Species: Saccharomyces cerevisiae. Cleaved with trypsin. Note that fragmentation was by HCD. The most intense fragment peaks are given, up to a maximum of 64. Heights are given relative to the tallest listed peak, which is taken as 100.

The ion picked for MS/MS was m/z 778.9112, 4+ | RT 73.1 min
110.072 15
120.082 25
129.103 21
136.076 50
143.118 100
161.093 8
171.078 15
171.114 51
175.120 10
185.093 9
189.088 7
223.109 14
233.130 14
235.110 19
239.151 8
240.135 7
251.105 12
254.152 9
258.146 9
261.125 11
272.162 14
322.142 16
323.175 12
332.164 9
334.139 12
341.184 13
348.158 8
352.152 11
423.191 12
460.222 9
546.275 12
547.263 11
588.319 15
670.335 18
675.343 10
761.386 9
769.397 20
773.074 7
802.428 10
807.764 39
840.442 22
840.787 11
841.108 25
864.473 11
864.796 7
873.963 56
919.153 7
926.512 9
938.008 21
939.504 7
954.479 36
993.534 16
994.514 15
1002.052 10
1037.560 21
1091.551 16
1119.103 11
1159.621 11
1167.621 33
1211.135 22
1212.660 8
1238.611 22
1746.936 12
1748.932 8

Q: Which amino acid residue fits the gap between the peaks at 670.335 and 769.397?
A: Gap: 99.062 | Match: valine (V) | Residue mass: 99.068

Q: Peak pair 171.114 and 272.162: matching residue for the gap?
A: Here the gap is 101.048, a match for threonine (T) with its residue mass of 101.048.

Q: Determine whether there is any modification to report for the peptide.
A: No modification to report.

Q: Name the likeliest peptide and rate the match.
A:
  GITSYAVSPYAQKPLQGIFHNAVFNSFR | confident, 99%

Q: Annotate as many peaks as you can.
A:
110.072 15 imm(H)
120.082 25 imm(F)
129.103 21 ?
136.076 50 imm(Y)
143.118 100 a2
161.093 8 TS-CO internal
171.078 15 TS-H2O internal
171.114 51 b2
175.120 10 y1
185.093 9 SP internal
189.088 7 TS internal
223.109 14 SY-CO internal
233.130 14 PY-CO internal
235.110 19 YA internal
239.151 8 ?
240.135 7 AVS-H2O internal
251.105 12 SY internal
254.152 9 b3-H2O
258.146 9 AVS internal
261.125 11 PY internal
272.162 14 b3
322.142 16 SYA internal
323.175 12 ?
332.164 9 PYA internal
334.139 12 ?
341.184 13 b4-H2O
348.158 8 SPY internal
352.152 11 TSY internal
423.191 12 TSYA internal
460.222 9 PYAQ internal
546.275 12 y9^2
547.263 11 ?
588.319 15 PYAQK internal
670.335 18 y5
675.343 10 b13-NH3^2
761.386 9 b8-H2O
769.397 20 y6
773.074 7 ?
802.428 10 ?
807.764 39 y21^3
840.442 22 y7
840.787 11 y22^3
841.108 25 ?
864.473 11 y23^3
864.796 7 ?
873.963 56 y15^2
919.153 7 ?
926.512 9 ?
938.008 21 b18^2
939.504 7 ?
954.479 36 y8
993.534 16 y17-NH3^2
994.514 15 ?
1002.052 10 y17^2
1037.560 21 y18^2
1091.551 16 y9
1119.103 11 y19^2
1159.621 11 ?
1167.621 33 y20^2
1211.135 22 y21^2
1212.660 8 ?
1238.611 22 b12
1746.936 12 y15
1748.932 8 ?

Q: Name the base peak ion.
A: m/z 143.118 is a2: the first 2 residues (GI), charge 1+, minus CO.

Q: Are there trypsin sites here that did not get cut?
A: No missed cleavages.

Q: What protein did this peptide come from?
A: Cytochrome b-c1 complex subunit 8, mitochondrial (QCR8, P08525), residues 23 to 50.

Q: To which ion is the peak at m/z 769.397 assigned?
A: That peak, m/z 769.397, is y6: the last 6 residues (VFNSFR), charge 1+.